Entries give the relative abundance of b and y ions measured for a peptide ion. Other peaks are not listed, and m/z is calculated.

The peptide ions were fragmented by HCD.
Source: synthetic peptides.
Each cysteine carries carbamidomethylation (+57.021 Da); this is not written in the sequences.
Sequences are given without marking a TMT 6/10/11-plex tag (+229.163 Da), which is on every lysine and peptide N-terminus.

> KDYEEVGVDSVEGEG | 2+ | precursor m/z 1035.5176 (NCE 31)
Masse 205.082 Int. 2 [y2], Masse 262.103 Int. 3 [y3], Masse 391.146 Int. 7 [y4], Masse 490.214 Int. 2 [y5], Masse 577.246 Int. 1 [y6]
Masse 587.428 Int. 5 [b1], Masse 640.350 Int. 36 [b7²⁺], Masse 689.885 Int. 33 [b8²⁺], Masse 702.455 Int. 18 [b2], Masse 747.398 Int. 100 [b9²⁺]
Masse 790.914 Int. 67 [b10²⁺], Masse 840.448 Int. 21 [b11²⁺], Masse 848.363 Int. 2 [y9], Masse 865.518 Int. 3 [b3], Masse 904.970 Int. 39 [b12²⁺]
Masse 933.480 Int. 13 [b13²⁺], Masse 947.432 Int. 1 [y10], Masse 994.561 Int. 7 [b4], Masse 998.002 Int. 13 [b14²⁺], Masse 1123.604 Int. 15 [b5]
Masse 1222.672 Int. 11 [b6], Masse 1279.693 Int. 7 [b7], Masse 1378.762 Int. 7 [b8], Masse 1493.789 Int. 5 [b9], Masse 1580.821 Int. 2 [b10]

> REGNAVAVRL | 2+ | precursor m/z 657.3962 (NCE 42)
Masse 132.102 Int. 8 [y1], Masse 288.203 Int. 10 [y2], Masse 379.211 Int. 35 [b5²⁺], Masse 386.271 Int. 33 [b1], Masse 387.271 Int. 11 [y3]
Masse 428.746 Int. 67 [b6²⁺], Masse 464.264 Int. 100 [b7²⁺], Masse 464.764 Int. 35 [y9²⁺], Masse 513.798 Int. 43 [b8²⁺], Masse 515.314 Int. 17 [b2]
Masse 591.849 Int. 36 [b9²⁺], Masse 686.378 Int. 20 [b4], Masse 757.415 Int. 18 [b5], Masse 799.478 Int. 27 [y8], Masse 856.484 Int. 23 [b6]
Masse 927.521 Int. 41 [b7], Masse 928.521 Int. 37 [y9], Masse 1026.589 Int. 35 [b8]

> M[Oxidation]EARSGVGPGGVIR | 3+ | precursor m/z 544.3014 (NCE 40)
Masse 175.119 Int. 100 [y1], Masse 288.203 Int. 7 [y2], Masse 299.687 Int. 25 [y6²⁺], Masse 328.198 Int. 8 [y7²⁺], Masse 367.197 Int. 3 [b4²⁺]
Masse 377.206 Int. 4 [b1], Masse 387.271 Int. 3 [y3], Masse 444.293 Int. 8 [y4], Masse 501.314 Int. 35 [y5], Masse 506.248 Int. 7 [b2]
Masse 527.809 Int. 5 [y11²⁺], Masse 563.328 Int. 81 [y12²⁺], Masse 594.306 Int. 2 [b10²⁺], Masse 598.367 Int. 37 [y6], Masse 622.816 Int. 13 [b11²⁺]
Masse 627.849 Int. 31 [y13²⁺], Masse 655.389 Int. 75 [y7], Masse 672.351 Int. 4 [b12²⁺], Masse 728.893 Int. 1 [b13²⁺], Masse 754.457 Int. 9 [y8]
Masse 811.478 Int. 22 [y9], Masse 898.510 Int. 30 [y10]

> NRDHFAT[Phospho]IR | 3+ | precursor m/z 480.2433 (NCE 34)
Masse 175.119 Int. 85 [y1], Masse 250.661 Int. 12 [b2²⁺], Masse 288.203 Int. 62 [y2], Masse 308.174 Int. 100 [b3²⁺], Masse 376.704 Int. 16 [b4²⁺]
Masse 450.238 Int. 23 [b5²⁺], Masse 485.756 Int. 19 [b6²⁺], Masse 615.341 Int. 8 [b3]